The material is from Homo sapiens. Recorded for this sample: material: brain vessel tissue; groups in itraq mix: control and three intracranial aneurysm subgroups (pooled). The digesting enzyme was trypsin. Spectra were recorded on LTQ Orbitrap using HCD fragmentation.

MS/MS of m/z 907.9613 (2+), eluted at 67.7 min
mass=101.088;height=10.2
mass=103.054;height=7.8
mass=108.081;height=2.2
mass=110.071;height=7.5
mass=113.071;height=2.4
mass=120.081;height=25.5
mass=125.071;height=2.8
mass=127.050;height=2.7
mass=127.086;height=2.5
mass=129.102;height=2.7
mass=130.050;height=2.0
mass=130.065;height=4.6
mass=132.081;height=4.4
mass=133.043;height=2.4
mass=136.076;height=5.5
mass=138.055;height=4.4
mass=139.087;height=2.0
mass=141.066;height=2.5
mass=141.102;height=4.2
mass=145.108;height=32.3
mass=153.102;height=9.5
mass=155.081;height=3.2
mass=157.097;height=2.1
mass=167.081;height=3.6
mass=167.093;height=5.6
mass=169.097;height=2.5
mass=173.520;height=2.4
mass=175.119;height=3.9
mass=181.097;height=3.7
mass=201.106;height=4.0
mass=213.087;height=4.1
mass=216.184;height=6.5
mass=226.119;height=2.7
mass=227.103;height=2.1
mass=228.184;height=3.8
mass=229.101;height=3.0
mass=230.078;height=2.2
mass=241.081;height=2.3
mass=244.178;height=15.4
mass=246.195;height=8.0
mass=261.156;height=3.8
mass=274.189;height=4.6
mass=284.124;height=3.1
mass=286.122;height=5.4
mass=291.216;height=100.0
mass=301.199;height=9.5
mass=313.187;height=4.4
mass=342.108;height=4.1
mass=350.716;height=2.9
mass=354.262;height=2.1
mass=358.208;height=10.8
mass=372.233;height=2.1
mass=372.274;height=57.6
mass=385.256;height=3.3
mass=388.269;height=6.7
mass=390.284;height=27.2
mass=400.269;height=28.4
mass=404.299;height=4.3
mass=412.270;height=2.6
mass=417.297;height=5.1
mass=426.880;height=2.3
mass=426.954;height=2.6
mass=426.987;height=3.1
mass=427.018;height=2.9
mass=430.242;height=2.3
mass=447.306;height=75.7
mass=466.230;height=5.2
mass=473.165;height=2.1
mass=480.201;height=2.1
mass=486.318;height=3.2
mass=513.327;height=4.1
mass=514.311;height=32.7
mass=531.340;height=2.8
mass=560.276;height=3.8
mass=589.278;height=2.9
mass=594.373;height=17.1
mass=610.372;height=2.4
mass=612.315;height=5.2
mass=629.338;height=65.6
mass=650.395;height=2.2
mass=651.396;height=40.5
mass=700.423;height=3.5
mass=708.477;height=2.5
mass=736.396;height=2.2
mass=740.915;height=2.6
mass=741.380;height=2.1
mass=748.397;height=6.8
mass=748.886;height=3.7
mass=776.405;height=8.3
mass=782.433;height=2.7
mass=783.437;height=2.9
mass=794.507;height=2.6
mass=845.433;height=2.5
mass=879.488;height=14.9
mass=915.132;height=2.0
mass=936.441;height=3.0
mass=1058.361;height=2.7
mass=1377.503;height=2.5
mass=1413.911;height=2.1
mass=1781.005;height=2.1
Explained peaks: {"291.216": "y1 +K(+144.10)", "390.284": "y2 +V", "447.306": "y3 +G", "594.373": "y4 +F", "651.396": "y5 +G", "782.433": "y6 +M", "879.488": "y7 +P", "244.178": "b1 +(+144.10)-V", "301.199": "b2 +G", "400.269": "b3 +V", "514.311": "b4 +N", "629.338": "b5 +D", "776.405": "b6 +F", "936.441": "b7 +C(+57.02)", "274.189": "y1-NH3", "612.315": "b5-NH3", "216.184": "a1", "372.274": "a3", "486.318": "a4", "129.102": "int GV-CO", "157.097": "int GV", "201.106": "int PM-CO", "229.101": "int PM", "230.078": "int ND", "286.122": "int PMG", "589.278": "int PMGFGV", "120.081": "imm. F", "133.043": "imm. C(cam)", "145.108": "tag ion"}
Rank 1: (+144.10)-VGVNDFC(+57.02)PMGFGVK(+144.10) (confidence 99%)
Mods: an iTRAQ 4-plex tag on the N-terminus, carbamidomethylation on C7 and an iTRAQ 4-plex tag on K14; Chemical formula: C76[13C]6H127N19[15N]2O21S2; Error: -1.0 ppm; Bond coverage: 13 of 13; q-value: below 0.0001; Source protein: Biglycan (BGN, P21810); Position in protein: 315-328; Measured neutral mass: 1813.908 Da